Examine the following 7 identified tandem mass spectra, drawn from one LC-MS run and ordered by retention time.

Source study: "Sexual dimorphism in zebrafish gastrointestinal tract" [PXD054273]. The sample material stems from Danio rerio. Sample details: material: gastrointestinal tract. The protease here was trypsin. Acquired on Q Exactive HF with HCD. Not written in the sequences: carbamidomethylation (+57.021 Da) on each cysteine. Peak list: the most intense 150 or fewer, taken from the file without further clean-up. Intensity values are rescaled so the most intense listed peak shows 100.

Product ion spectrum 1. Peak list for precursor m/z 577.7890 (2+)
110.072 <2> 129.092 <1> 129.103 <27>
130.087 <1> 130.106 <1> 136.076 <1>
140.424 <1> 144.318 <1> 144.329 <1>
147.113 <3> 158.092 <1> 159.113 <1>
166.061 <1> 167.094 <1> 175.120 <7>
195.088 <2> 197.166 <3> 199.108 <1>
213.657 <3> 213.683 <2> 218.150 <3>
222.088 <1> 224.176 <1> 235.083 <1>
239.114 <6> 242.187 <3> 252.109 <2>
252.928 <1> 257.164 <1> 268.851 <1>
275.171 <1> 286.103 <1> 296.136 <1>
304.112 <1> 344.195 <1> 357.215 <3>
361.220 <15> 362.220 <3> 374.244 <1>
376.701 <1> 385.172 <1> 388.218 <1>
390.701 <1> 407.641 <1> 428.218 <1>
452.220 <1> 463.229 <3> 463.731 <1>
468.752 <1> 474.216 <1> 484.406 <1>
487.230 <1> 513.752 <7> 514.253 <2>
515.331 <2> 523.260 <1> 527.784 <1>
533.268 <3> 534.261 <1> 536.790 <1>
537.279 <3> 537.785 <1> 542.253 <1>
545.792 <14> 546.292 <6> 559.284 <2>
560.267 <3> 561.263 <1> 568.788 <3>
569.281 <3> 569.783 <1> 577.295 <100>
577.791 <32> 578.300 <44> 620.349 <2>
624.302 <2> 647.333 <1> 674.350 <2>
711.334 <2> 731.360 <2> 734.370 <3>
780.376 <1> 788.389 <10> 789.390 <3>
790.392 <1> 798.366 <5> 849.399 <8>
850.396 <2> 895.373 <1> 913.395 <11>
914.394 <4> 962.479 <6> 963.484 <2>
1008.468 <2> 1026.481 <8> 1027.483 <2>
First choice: KLDSSTASM(ox)AK - confident
Chemical formula: C46H83N13O19S | Theoretical neutral mass: 1153.5649 Da | Error: -1.2 ppm | Backbone bonds with an ion: 9 of 10 | Protein: Long-chain specific acyl-CoA dehydrogenase, mitochondrial (acadl, Q7ZYX3) | Neutral mass: 1153.563 Da
Marked peaks: 577.791 p++, 129.103 y1-H2O, 545.792 p-CH4SO++, 913.395 y9, 1026.481 y10, 849.399 y9-CH4SO, 962.479 y10-CH4SO, 546.292 p-CH4SO++ isotope, 798.366 y8, 914.394 y9 isotope, 569.281 p-NH3++, 147.113 y1, 218.150 y2, 357.215 b3, 242.187 b2, 734.370 y8-CH4SO, 568.788 p-H2O++, 850.396 y9-CH4SO isotope, 711.334 y7, 1027.483 y10 isotope, 963.484 y10-CH4SO isotope, 1008.468 b10, 624.302 y6, 130.087 y1-NH3, 569.783 p-NH3++ isotope, 523.260 y5, 452.220 y4, 130.106 y1-H2O isotope, 895.373 y9-H2O, 224.176 b2-H2O, 647.333 y7-CH4SO, 388.218 y4-CH4SO

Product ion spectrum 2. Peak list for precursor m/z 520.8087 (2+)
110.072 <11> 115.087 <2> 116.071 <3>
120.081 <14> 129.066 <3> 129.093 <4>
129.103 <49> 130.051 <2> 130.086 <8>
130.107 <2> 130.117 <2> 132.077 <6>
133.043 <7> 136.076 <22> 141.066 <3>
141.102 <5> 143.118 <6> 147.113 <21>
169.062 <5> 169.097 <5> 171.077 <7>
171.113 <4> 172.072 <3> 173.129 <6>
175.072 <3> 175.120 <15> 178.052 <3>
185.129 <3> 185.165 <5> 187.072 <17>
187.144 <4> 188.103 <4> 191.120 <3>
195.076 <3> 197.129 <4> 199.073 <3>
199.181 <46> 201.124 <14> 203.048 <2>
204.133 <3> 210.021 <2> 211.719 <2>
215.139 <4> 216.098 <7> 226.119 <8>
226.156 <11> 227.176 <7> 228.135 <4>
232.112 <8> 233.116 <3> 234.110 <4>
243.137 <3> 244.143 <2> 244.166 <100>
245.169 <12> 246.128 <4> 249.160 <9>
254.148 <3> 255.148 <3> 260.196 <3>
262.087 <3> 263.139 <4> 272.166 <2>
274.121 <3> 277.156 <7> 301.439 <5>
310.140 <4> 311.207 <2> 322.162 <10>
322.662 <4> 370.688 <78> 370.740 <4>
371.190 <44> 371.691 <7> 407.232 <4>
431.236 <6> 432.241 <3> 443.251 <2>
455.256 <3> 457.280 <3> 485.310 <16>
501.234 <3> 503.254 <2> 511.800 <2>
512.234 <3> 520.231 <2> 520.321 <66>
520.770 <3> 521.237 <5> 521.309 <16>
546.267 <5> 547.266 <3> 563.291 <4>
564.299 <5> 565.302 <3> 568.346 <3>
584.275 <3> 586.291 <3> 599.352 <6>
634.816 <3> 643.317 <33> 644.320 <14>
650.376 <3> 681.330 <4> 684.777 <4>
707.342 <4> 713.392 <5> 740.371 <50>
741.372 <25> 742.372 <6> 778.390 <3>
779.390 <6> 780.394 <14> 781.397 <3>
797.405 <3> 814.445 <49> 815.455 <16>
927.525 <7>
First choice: IITNNPQIK - confident
Chemical formula: C46H81N13O14 | Theoretical neutral mass: 1039.6026 Da | Error: +0.2 ppm | Backbone bonds with an ion: 7 of 8 | Protein: Interferon-induced very large GTPase 1 (LOC137490039, A0AC58J0N6) | Neutral mass: 1039.603 Da
Marked peaks: 129.103 y1-H2O, 814.445 y7, 199.181 a2, 147.113 y1, 815.455 y7 isotope, 485.310 y4, 130.086 y1-NH3, 227.176 b2, 927.525 y8, 599.352 y5, 713.392 y6, 797.405 y7-NH3, 260.196 y2, 455.256 y8-H2O++, 511.800 p-H2O++, 130.107 y1-H2O isotope

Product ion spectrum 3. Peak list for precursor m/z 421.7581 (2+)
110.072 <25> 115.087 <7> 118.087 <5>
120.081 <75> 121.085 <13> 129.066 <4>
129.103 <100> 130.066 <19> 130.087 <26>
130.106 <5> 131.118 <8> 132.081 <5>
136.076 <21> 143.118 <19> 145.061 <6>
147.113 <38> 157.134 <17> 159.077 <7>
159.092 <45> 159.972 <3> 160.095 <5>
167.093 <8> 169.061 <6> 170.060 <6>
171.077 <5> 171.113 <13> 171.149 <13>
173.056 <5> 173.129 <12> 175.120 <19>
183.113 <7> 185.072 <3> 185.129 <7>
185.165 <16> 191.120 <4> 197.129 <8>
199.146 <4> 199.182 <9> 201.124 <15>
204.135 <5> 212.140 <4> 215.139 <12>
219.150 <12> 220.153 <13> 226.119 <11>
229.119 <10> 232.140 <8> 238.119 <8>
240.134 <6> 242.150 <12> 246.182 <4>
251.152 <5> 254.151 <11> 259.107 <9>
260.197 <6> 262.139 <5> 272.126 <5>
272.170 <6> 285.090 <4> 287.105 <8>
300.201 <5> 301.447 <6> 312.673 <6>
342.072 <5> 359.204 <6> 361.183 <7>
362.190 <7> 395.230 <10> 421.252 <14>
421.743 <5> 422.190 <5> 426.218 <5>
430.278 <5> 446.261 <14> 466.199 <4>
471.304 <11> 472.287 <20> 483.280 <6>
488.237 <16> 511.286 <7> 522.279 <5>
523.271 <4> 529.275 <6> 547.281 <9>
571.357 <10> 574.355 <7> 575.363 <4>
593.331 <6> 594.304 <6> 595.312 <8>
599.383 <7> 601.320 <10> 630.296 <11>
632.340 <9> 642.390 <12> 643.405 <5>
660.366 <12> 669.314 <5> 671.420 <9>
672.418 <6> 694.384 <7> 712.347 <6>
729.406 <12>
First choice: LSAVLSPR - probable
Chemical formula: C37H67N11O11 | Theoretical neutral mass: 841.5022 Da | Error: -0.6 ppm | Backbone bonds with an ion: 6 of 7 | Protein: Uncharacterized protein wu:fi37e09 isoform X1 (wu:fi37e09, A0A8M1RI06) | Neutral mass: 841.502 Da
Marked peaks: 472.287 y4, 175.120 y1, 201.124 b2, 173.129 a2, 642.390 y6, 254.151 b3-H2O, 571.357 y5, 183.113 b2-H2O, 272.170 y2, 359.204 y3

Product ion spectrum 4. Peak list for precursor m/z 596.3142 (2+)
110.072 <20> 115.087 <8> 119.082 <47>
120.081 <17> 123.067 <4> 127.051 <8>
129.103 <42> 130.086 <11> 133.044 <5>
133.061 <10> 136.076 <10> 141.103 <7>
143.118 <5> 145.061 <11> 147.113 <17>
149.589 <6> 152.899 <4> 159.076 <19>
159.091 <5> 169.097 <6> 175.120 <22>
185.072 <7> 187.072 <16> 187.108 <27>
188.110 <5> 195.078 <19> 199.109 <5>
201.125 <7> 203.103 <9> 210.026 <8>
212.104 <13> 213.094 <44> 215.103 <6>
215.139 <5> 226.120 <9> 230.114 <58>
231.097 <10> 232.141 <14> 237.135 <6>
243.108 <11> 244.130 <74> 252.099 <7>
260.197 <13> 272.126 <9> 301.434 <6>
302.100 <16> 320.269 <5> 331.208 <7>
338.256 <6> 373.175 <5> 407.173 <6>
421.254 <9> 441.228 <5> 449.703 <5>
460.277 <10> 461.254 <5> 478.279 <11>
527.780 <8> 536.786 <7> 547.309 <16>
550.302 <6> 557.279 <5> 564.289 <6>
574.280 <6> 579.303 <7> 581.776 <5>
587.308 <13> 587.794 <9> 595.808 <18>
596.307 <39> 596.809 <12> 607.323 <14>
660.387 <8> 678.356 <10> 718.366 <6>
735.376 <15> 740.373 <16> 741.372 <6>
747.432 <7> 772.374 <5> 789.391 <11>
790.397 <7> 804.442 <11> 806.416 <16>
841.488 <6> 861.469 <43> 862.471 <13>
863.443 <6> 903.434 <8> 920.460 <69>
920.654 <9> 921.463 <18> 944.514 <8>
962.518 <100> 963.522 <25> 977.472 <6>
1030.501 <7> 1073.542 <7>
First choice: TQTGGSLSAELK - confident
Chemical formula: C49H86N14O20 | Theoretical neutral mass: 1190.6143 Da | Error: -0.4 ppm | Backbone bonds with an ion: 9 of 11 | Protein: pancreatic elastase (cela1.3, A0A8M9PRR3) | Neutral mass: 1190.614 Da
Marked peaks: 962.518 y10, 230.114 b2, 861.469 y9, 129.103 y1-H2O, 963.522 y10 isotope, 147.113 y1, 547.309 y5, 212.104 b2-H2O, 587.308 p-H2O++, 260.197 y2, 862.471 y9 isotope, 804.442 y8, 130.086 y1-NH3, 460.277 y4, 660.387 y6, 944.514 y10-H2O, 747.432 y7, 1073.542 y11-NH3, 536.786 y11-H2O++

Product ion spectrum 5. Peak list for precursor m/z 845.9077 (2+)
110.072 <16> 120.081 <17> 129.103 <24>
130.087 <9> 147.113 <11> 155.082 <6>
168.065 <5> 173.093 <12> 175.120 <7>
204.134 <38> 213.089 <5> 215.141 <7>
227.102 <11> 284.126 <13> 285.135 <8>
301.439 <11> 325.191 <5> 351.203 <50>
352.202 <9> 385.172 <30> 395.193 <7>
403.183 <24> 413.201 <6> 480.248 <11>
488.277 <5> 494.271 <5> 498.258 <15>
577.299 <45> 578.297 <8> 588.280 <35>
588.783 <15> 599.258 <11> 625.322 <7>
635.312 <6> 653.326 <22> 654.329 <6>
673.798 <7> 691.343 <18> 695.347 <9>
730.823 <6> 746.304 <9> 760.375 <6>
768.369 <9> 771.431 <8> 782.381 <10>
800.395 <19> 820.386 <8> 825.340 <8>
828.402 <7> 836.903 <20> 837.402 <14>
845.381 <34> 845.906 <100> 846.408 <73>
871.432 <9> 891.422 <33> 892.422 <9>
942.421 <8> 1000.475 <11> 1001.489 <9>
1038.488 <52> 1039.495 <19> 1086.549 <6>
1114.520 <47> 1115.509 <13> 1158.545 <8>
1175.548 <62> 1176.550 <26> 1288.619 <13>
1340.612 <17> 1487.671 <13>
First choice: ATETIHFAENPEFGK - confident
Chemical formula: C76H111N19O25 | Theoretical neutral mass: 1689.7999 Da | Error: +0.6 ppm | Backbone bonds with an ion: 13 of 14 | Protein: Beta-galactosidase (si:dkey-224e22.2, A0A8M3AS61) | Neutral mass: 1689.801 Da
Marked peaks: 845.906 p++, 846.408 p++ isotope, 1175.548 y10, 1038.488 y9, 351.203 y3, 1114.520 b10, 577.299 y5, 204.134 y2, 588.280 y10++, 891.422 y8, 385.172 b4-H2O, 1176.550 y10 isotope, 403.183 b4, 129.103 y1-H2O, 653.326 b6, 836.903 p-H2O++, 1039.495 y9 isotope, 800.395 b7, 691.343 y6, 120.081 imm(F), 1340.612 b12, 110.072 imm(H), 588.783 y10++ isotope, 498.258 b5-H2O, 837.402 p-H2O++ isotope, 1487.671 b13, 284.126 b3-H2O, 173.093 b2, 480.248 y4, 1000.475 b9, 147.113 y1, 227.102 int PE, 782.381 b7-H2O, 871.432 b8, 695.347 y12++, 130.087 y1-NH3, 892.422 y8 isotope, 820.386 y7, 285.135 int HF, 578.297 y5 isotope, 215.141 int TI, 155.082 b2-H2O, 654.329 b6 isotope, 635.312 b6-H2O

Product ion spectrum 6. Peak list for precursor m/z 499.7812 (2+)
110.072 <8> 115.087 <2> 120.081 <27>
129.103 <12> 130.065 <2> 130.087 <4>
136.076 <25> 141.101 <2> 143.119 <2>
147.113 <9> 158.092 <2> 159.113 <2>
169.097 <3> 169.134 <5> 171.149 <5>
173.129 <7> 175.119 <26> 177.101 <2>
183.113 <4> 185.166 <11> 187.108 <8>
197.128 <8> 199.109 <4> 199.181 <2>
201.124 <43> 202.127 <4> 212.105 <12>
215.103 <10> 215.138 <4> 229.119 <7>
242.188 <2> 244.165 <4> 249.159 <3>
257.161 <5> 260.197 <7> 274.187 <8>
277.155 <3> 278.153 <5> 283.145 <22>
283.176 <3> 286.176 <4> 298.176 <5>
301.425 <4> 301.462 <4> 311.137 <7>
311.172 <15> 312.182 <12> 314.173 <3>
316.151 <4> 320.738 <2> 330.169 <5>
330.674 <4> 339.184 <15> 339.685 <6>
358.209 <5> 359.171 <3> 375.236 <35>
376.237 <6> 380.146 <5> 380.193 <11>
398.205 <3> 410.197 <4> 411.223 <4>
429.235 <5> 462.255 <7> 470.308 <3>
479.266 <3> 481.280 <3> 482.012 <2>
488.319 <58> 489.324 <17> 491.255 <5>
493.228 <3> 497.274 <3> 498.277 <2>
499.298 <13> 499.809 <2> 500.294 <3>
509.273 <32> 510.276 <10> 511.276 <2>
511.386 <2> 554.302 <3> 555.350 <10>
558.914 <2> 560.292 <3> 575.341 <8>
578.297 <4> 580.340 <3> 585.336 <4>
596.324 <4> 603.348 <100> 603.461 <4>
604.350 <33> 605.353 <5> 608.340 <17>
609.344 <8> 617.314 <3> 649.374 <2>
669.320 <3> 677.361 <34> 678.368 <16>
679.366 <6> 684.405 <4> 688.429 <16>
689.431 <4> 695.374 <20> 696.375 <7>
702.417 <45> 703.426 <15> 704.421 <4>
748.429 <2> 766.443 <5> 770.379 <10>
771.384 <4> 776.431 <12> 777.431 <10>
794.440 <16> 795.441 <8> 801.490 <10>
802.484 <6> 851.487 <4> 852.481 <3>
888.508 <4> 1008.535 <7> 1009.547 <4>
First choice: FYIISDLK - probable
Chemical formula: C49H75N9O13 | Theoretical neutral mass: 997.5484 Da | Error: -0.6 ppm | Backbone bonds with an ion: 6 of 7 | Protein: Cullin-4B (cul4b, F8W428) | Neutral mass: 997.548 Da
Marked peaks: 120.081 imm(F), 136.076 imm(Y), 283.145 a2, 688.429 y6, 129.103 y1-H2O, 147.113 y1, 575.341 y5, 260.197 y2, 462.255 y4, 311.137 b2, 689.431 y6 isotope, 130.087 y1-NH3, 851.487 y7, 242.188 y2-H2O
Likely co-fragmented peptide: VPTPNVSVVDLTVR [z=3] - 175.119 y1, 197.128 b2, 274.187 y2, 298.176 b3, 375.236 y3, 488.319 y4, 509.273 b5, 603.348 y5, 608.340 b6, 695.374 b7, 702.417 y6, 794.440 b8, 1008.535 b10

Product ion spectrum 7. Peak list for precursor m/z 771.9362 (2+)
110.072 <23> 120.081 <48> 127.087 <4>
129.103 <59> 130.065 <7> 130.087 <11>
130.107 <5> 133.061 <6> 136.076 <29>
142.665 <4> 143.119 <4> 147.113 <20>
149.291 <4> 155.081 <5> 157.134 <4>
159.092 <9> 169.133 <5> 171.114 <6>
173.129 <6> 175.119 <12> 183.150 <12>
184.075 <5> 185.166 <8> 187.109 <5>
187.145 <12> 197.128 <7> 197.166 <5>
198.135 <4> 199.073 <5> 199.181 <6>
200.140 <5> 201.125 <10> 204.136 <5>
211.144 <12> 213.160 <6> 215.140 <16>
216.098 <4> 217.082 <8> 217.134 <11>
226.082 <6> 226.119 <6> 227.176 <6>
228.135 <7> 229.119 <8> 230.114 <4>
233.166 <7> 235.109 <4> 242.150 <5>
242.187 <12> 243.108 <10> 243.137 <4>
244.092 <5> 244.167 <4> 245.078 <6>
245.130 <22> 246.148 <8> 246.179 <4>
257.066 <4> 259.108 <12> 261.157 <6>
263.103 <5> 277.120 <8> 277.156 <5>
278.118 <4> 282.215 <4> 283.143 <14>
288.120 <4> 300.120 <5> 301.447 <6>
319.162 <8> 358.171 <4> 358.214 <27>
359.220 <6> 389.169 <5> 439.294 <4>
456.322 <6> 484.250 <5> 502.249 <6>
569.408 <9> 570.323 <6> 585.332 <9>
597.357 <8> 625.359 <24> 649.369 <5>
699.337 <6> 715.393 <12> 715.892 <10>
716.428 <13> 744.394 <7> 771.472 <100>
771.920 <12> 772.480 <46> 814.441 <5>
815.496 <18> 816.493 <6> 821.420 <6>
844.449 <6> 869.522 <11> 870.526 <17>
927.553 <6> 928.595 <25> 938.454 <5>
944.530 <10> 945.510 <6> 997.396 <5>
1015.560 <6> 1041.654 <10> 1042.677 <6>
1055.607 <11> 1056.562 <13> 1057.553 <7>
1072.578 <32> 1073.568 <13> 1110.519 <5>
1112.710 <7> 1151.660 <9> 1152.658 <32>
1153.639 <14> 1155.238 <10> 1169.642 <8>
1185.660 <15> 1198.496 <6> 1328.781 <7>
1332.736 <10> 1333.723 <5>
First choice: IPFIGASIQNQLNK - confident
Chemical formula: C70H115N19O20 | Theoretical neutral mass: 1541.8566 Da | Error: +0.8 ppm | Backbone bonds with an ion: 10 of 13 | Protein: sphinganine-1-phosphate aldolase (sgpl1, A0A2R8Q3N8) | Neutral mass: 1541.858 Da
Marked peaks: 129.103 y1-H2O, 120.081 imm(F), 1072.578 y10, 358.214 b3, 147.113 y1, 1185.660 y11, 183.150 a2, 211.144 b2, 715.393 y13++, 130.087 y1-NH3, 1332.736 y12, 715.892 y13++ isotope, 944.530 y8, 1169.642 b11, 744.394 y6, 261.157 y2, 359.220 b3 isotope, 1015.560 y9, 242.150 int IGA, 484.250 int IQNQ, 130.107 y1-H2O isotope, 216.098 int GAS
Likely co-fragmented peptide: ITSEALLVTQQLVK [z=2] - 215.140 b2, 502.249 b5, 716.428 y6, 815.496 y7, 1112.710 y10, 1328.781 y12